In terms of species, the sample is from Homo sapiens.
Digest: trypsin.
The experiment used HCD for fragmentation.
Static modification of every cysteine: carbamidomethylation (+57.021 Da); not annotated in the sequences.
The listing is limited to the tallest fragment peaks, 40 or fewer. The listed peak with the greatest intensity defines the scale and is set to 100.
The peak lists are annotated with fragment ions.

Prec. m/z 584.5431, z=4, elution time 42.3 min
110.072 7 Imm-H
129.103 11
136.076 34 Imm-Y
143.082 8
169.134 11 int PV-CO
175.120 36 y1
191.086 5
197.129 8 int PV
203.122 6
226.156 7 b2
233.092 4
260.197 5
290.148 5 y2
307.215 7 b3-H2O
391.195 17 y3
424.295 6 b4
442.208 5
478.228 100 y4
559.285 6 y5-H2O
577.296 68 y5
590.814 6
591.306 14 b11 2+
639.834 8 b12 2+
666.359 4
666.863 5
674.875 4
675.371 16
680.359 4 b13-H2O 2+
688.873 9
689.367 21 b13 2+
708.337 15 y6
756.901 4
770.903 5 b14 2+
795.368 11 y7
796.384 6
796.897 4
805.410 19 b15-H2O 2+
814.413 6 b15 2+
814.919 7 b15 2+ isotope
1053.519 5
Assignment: KPVVTFQ[+0.9840]AHDGPVYSMVSTDR
How sure: 99%
Elemental formula: C103H159N27O33S
Theoretical neutral mass: 2334.1314 Da
Share of listed intensity explained: 80%
Stretches of unproven order: K1-P2, T5-G11